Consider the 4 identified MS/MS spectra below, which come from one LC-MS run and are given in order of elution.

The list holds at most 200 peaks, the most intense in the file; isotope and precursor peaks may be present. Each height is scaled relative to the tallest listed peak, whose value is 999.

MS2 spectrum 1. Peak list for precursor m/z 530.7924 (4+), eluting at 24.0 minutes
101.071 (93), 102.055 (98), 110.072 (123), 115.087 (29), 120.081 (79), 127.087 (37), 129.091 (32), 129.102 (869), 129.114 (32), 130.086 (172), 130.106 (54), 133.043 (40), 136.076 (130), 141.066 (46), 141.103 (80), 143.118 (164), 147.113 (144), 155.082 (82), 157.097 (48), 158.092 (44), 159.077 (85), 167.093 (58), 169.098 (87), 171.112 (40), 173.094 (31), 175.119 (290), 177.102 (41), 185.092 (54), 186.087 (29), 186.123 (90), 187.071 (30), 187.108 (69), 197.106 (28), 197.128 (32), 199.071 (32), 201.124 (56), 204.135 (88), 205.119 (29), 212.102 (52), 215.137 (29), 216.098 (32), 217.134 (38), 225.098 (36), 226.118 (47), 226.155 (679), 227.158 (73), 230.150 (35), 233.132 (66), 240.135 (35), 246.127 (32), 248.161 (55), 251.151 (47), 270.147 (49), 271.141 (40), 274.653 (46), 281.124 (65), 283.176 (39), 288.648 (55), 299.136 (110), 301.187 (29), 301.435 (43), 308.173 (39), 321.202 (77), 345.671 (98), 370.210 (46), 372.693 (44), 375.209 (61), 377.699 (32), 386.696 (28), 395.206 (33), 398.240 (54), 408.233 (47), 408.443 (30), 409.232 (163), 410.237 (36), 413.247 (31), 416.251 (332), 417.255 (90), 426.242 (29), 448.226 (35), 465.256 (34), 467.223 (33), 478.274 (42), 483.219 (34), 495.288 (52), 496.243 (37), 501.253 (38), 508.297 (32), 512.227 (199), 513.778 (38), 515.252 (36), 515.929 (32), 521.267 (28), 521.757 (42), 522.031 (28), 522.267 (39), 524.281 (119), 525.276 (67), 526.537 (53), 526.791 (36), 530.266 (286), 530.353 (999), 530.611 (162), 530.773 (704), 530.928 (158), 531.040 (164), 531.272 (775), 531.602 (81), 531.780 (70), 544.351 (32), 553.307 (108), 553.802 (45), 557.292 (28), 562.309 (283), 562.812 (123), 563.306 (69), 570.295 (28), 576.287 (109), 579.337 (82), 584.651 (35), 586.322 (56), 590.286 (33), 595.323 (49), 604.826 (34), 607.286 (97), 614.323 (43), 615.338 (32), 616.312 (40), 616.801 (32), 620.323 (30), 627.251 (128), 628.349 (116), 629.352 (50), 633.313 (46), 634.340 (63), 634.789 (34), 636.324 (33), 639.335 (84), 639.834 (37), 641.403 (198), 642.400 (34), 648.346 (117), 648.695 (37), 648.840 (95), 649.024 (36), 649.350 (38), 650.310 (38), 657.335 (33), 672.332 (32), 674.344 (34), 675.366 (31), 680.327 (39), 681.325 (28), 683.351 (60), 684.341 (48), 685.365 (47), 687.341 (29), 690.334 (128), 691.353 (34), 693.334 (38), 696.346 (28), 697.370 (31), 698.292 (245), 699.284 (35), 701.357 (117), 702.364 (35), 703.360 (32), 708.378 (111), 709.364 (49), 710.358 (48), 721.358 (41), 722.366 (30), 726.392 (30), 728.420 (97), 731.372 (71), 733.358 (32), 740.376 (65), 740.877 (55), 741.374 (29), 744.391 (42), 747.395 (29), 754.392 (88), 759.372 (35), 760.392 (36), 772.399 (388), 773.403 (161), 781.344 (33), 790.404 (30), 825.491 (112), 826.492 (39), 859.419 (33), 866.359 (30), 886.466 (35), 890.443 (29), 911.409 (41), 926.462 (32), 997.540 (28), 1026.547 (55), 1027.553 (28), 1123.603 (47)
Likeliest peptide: SGPKPFSAPKPGGSPSPKPATK
Est. probability: 99%
Intensity explained: 33% | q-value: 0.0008
Fragment ions: 147.113 -> y1, 248.161 -> y2, 416.251 -> y4, 544.351 -> y5, 641.403 -> y6, 321.202 -> y6++, 728.420 -> y7, 825.491 -> y8, 413.247 -> y8++, 1026.547 -> y11, 513.778 -> y11++, 1123.603 -> y12, 562.309 -> y12++, 375.209 -> y12+++, 370.210 -> b4, 614.323 -> b6, 701.357 -> b7, 772.399 -> b8, 386.696 -> b8++, 997.540 -> b10, 604.826 -> b13++, 648.346 -> b14++, 740.376 -> b16++, 129.102 -> y1-H2O, 130.086 -> y1-NH3, 230.150 -> y2-H2O, 301.187 -> y3-H2O, 398.240 -> y4-H2O, 553.307 -> y12-H2O++, 683.351 -> b7-H2O, 684.341 -> b7-NH3, 754.392 -> b8-H2O, 377.699 -> b8-H2O++, 639.335 -> b14-H2O++, 731.372 -> b16-H2O++, 526.537 -> p-NH3++++, 212.102 -> internal PGG, 270.147 -> internal PAT, 283.176 -> internal GPK, 299.136 -> internal PGGS, 410.237 -> internal PSPK, 483.219 -> internal PGGSPS, 495.288 -> internal PKPAT, 524.281 -> internal PKPGGS, 628.349 -> internal PKPFSA, 120.081 -> imm F, 130.106 -> y1-H2O M+1, 417.255 -> y4 M+1, 526.791 -> p-NH3++++ M+1, 562.812 -> y12++ M+1, 629.352 -> internal PKPFSA M+1, 639.834 -> b14-H2O++ M+1, 702.364 -> b7 M+1, 740.877 -> b16++ M+1, 741.374 -> b16++ M+2, 773.403 -> b8 M+1, 826.492 -> y8 M+1, 1027.553 -> y11 M+1

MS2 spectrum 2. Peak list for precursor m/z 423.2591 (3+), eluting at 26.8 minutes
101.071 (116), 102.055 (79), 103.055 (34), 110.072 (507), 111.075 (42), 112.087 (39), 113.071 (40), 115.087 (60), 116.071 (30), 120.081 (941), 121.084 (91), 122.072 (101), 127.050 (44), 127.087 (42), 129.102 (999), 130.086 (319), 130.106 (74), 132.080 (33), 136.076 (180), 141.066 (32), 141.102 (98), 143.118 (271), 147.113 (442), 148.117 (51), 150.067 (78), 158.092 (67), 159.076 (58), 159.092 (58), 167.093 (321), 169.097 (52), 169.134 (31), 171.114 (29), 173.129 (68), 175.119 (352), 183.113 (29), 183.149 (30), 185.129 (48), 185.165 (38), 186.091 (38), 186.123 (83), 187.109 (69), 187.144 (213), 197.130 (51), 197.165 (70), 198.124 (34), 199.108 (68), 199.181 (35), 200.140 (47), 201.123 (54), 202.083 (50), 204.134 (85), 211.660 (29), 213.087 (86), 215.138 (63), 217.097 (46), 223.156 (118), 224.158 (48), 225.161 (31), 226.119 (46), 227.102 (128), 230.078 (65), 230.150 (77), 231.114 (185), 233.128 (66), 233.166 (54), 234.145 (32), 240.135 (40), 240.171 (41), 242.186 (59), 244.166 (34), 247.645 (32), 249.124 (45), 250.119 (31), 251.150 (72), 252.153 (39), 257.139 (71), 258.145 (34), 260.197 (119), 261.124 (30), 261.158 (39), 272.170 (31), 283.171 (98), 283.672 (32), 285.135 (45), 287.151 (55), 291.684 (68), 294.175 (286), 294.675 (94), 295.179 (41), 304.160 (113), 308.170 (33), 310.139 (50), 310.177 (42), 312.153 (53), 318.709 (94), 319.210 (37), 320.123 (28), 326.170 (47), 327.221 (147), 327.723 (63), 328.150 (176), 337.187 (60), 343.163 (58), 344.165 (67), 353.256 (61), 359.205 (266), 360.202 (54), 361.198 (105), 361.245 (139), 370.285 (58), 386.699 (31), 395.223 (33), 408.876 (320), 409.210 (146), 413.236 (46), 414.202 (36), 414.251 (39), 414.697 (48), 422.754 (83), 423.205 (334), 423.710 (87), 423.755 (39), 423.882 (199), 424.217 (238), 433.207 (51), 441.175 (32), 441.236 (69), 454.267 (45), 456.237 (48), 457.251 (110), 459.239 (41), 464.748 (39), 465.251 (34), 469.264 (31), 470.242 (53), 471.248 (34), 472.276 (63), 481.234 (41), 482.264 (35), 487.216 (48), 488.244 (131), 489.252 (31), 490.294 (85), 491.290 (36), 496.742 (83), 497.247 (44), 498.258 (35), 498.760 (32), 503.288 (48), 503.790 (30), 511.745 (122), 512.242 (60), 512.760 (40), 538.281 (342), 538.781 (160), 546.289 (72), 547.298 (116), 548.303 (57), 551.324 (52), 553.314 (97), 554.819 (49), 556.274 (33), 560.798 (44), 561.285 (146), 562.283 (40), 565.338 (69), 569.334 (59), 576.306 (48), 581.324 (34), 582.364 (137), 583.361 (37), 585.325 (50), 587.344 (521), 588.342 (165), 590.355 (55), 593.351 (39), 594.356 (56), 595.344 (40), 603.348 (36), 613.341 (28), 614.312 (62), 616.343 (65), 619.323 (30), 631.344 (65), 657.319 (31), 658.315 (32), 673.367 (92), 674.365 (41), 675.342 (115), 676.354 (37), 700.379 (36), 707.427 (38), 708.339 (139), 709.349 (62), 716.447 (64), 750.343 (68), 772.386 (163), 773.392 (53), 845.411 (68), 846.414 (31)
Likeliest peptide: KKLPDVPETLK
Est. probability: 99%
Intensity explained: 25% | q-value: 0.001
Fragment ions: 147.113 -> y1, 260.197 -> y2, 361.245 -> y3, 490.294 -> y4, 587.344 -> y5, 294.175 -> y5++, 129.102 -> b2++, 370.285 -> b3, 582.364 -> b5, 291.684 -> b5++, 454.267 -> b8++, 130.086 -> y1-NH3, 242.186 -> y2-H2O, 472.276 -> y4-H2O, 569.334 -> y5-H2O, 441.236 -> y8-NH3++, 240.171 -> b2-NH3, 353.256 -> b3-NH3, 565.338 -> b5-NH3, 283.171 -> b5-NH3++, 310.139 -> internal PET-H2O, 326.170 -> internal LPD, 328.150 -> internal PET, 409.210 -> internal PDVP, 102.055 -> imm E, 148.117 -> y1 M+1, 283.672 -> b5-NH3++ M+1, 294.675 -> y5++ M+1, 295.179 -> y5++ M+2, 588.342 -> y5 M+1

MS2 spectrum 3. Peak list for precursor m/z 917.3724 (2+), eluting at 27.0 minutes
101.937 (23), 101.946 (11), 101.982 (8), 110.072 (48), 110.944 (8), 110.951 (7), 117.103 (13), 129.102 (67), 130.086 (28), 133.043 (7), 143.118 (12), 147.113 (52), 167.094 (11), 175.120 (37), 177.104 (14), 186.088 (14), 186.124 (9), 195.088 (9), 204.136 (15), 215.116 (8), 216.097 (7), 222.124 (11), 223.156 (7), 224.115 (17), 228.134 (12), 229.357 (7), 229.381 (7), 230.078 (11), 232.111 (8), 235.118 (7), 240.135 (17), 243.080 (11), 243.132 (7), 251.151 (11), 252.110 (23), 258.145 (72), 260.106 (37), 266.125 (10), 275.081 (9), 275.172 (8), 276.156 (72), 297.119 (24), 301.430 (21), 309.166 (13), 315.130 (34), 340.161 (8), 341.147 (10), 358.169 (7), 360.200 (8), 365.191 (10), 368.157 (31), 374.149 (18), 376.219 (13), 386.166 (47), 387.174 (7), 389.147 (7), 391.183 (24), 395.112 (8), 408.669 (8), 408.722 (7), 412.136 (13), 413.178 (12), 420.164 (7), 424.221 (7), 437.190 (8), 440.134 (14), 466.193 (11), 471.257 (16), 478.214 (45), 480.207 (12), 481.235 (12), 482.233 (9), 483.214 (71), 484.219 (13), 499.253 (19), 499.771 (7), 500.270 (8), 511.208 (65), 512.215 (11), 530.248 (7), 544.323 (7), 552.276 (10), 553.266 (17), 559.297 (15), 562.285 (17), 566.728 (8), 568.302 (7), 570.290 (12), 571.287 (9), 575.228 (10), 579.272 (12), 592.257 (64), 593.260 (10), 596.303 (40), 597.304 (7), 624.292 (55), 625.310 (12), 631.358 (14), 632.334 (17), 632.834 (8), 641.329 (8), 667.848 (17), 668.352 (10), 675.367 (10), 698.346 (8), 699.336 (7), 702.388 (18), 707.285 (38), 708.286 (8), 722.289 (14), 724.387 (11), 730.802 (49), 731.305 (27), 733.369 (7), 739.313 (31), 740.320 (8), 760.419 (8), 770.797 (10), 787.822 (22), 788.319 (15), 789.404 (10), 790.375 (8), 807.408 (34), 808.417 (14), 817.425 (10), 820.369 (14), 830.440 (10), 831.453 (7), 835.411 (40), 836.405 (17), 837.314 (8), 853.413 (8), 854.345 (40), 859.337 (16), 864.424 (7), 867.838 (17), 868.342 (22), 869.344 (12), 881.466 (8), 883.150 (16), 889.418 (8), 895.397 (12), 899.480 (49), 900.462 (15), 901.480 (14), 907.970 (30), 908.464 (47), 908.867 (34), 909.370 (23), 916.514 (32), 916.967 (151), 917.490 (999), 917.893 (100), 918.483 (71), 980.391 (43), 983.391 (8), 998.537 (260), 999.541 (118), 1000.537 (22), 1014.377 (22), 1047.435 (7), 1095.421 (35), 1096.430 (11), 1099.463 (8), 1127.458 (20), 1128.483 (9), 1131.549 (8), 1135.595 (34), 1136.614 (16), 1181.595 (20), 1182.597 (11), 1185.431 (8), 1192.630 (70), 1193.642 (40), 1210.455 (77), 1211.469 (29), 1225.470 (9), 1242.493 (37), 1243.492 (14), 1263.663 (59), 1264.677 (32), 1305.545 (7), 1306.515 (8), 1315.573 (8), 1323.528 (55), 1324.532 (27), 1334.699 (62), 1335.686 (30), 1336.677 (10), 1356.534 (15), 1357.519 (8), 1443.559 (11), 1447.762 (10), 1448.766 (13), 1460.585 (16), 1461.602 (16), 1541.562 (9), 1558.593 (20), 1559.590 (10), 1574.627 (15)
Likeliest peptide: VC(+57.02)NHLDDC(+57.02)LDNSDEK
Est. probability: 99%
Intensity explained: 32% | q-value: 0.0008
Fragment ions: 147.113 -> y1, 276.156 -> y2, 391.183 -> y3, 478.214 -> y4, 592.257 -> y5, 707.285 -> y6, 820.369 -> y7, 980.391 -> y8, 1095.421 -> y9, 1210.455 -> y10, 1323.528 -> y11, 1460.585 -> y12, 730.802 -> y12++, 1574.627 -> y13, 787.822 -> y13++, 867.838 -> y14++, 260.106 -> b2, 374.149 -> b3, 511.208 -> b4, 624.292 -> b5, 739.313 -> b6, 854.345 -> b7, 1014.377 -> b8, 1127.458 -> b9, 1242.493 -> b10, 1356.534 -> b11, 1443.559 -> b12, 722.289 -> b12++, 1558.593 -> b13, 129.102 -> y1-H2O, 130.086 -> y1-NH3, 258.145 -> y2-H2O, 575.228 -> y5-NH3, 1306.515 -> y11-NH3, 837.314 -> b7-NH3, 1225.470 -> b10-NH3, 1541.562 -> b13-NH3, 770.797 -> b13-H2O++, 232.111 -> a2, 483.214 -> a4, 1099.463 -> a9, 908.867 -> p-NH3++, 223.156 -> internal HL-CO, 224.115 -> internal NH-CO, 230.078 -> internal DN, 251.151 -> internal HL, 252.110 -> internal NH, 275.081 -> internal C(+57.02)N, 365.191 -> internal NHL, 389.147 -> internal DC(+57.02)L, 110.072 -> imm H, 133.043 -> imm C(cam), 484.219 -> a4 M+1, 512.215 -> b4 M+1, 593.260 -> y5 M+1, 708.286 -> y6 M+1, 731.305 -> y12++ M+1, 740.320 -> b6 M+1, 788.319 -> y13++ M+1, 868.342 -> y14++ M+1, 909.370 -> p-NH3++ M+1, 1096.430 -> y9 M+1, 1211.469 -> y10 M+1, 1243.492 -> b10 M+1, 1324.532 -> y11 M+1, 1559.590 -> b13 M+1

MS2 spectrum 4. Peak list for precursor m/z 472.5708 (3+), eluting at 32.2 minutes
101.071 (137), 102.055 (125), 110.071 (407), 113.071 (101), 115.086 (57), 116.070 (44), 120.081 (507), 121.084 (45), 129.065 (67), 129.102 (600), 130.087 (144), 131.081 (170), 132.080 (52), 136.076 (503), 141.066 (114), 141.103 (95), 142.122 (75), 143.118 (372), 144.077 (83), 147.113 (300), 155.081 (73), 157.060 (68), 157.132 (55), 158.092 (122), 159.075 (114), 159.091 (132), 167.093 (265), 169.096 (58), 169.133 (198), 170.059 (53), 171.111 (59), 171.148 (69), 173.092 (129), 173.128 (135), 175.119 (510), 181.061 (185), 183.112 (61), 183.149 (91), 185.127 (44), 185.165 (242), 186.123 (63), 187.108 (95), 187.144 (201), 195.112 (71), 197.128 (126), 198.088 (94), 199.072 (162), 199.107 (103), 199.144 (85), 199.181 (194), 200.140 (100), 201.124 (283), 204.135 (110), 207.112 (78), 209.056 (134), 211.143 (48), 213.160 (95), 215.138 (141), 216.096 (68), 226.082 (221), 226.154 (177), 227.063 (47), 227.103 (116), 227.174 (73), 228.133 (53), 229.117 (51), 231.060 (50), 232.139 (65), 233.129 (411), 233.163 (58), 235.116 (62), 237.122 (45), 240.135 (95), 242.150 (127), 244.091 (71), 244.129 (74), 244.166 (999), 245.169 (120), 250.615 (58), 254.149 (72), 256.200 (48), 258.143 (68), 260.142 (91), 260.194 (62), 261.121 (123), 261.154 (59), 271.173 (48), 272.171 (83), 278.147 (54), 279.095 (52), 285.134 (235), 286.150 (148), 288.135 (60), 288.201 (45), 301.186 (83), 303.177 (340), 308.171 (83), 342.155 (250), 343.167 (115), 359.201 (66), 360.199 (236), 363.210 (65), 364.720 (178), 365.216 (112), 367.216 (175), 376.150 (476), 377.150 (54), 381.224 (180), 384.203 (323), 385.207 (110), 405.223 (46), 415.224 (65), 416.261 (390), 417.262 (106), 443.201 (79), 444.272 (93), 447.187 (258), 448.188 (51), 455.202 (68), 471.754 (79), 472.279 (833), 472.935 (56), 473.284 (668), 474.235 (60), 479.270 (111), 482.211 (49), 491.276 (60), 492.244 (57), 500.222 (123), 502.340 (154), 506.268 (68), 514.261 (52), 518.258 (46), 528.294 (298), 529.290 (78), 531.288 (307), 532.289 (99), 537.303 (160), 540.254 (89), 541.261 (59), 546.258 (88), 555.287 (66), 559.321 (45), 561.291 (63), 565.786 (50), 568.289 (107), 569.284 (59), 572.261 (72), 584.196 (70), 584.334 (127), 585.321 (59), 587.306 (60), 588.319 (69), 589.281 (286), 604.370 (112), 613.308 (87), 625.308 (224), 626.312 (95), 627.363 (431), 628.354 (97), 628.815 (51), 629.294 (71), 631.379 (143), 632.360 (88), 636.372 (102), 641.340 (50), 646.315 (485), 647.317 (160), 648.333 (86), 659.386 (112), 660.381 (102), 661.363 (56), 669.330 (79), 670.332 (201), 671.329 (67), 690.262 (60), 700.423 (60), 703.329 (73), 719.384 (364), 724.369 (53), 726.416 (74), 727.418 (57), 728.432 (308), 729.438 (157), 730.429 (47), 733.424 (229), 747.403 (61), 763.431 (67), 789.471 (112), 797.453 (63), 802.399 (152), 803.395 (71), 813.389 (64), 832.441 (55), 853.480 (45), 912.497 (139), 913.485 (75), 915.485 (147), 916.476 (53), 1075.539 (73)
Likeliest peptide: ENPYDAVVFHPK
Est. probability: 99%
Intensity explained: 25% | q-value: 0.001
Fragment ions: 147.113 -> y1, 244.166 -> y2, 381.224 -> y3, 528.294 -> y4, 627.363 -> y5, 912.497 -> y8, 244.091 -> b2, 129.102 -> y1-H2O, 130.087 -> y1-NH3, 226.154 -> y2-H2O, 226.082 -> b2-H2O, 227.063 -> b2-NH3, 102.055 -> a1, 216.096 -> a2, 376.150 -> internal PYD, 384.203 -> internal VFH, 385.207 -> internal DAVV, 447.187 -> internal PYDA, 546.258 -> internal PYDAV, 110.071 -> imm H, 120.081 -> imm F, 136.076 -> imm Y, 121.084 -> imm F M+1, 245.169 -> y2 M+1, 377.150 -> internal PYD M+1, 448.188 -> internal PYDA M+1

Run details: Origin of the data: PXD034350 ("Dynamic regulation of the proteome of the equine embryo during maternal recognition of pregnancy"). Source organism: Equus caballus. Sample details: material: embryo (conceptus). Proteolytic enzyme: trypsin. Fragment spectra were generated by HCD and measured on Q Exactive HF.